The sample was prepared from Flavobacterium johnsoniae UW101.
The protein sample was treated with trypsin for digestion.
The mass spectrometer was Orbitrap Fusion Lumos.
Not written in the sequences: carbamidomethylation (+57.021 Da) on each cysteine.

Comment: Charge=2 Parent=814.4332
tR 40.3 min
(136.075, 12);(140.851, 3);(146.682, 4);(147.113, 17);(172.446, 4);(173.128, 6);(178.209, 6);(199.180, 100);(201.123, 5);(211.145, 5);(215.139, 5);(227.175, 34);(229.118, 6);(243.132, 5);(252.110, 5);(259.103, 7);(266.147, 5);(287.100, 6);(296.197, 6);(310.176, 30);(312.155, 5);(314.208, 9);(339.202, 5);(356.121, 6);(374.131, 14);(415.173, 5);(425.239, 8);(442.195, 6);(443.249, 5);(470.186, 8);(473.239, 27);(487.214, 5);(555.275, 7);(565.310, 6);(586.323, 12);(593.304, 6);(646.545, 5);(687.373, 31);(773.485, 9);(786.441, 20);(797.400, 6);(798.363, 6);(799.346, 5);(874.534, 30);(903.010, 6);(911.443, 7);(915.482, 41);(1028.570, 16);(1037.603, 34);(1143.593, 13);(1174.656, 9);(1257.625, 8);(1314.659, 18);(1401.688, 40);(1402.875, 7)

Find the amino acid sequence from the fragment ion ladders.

The precursor has m/z 814.4332 and charge 2+, which gives a neutral mass of 1626.852 Da.

y ladder as read from the C-terminus, with water plus a proton (19.018) as the base:
y1 147.113: +128.095 = K
y2 310.176: +163.063 = Y
y3 473.239: +163.063 = Y
y4 586.323: +113.084 = L/I
y5 687.373: +101.050 = T
y6 786.441: +99.068 = V
y7 915.482: +129.041 = E
y8 1028.570: +113.088 = L/I
y9 1143.593: +115.023 = D
y10 1257.625: +114.032 = N
y11 1314.659: +57.034 = G
y12 1401.688: +87.029 = S
MH+ exceeds the last y ion by 226.17, corresponding to perhaps L/I + L/I

In the b series, reading runs from the N-terminus and begins at a proton (1.007):
b2 227.175: +226.168 = perhaps L/I + L/I
b3 314.208: +87.033 = S

Reading, N- to C-terminus: [gap 226.168]SGNDLEVTLYYK (unresolved stretches are given as masses). Any L could be I.

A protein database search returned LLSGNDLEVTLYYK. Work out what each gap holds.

226.168 = LL (calculated 226.168)
Peptide mass: 1626.850 Da (calculated).

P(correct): 99%
Ion assignments:
m/z 147.113: y1+
m/z 310.176: y2+
m/z 473.239: y3+
m/z 586.323: y4+
m/z 687.373: y5+
m/z 786.441: y6+
m/z 915.482: y7+
m/z 1028.570: y8+
m/z 1143.593: y9+
m/z 1257.625: y10+
m/z 1314.659: y11+
m/z 1401.688: y12+
m/z 227.175: b2+
m/z 314.208: b3+
m/z 296.197: b3-H2O+
m/z 199.180: a2+
m/z 173.128: LS-CO internal
m/z 201.123: LS internal
m/z 215.139: TL internal
m/z 229.118: DL internal
m/z 243.132: LE internal
m/z 259.103: SGN internal
m/z 287.100: GND internal
m/z 374.131: SGND internal
m/z 443.249: LEVT internal
m/z 136.075: imm. Y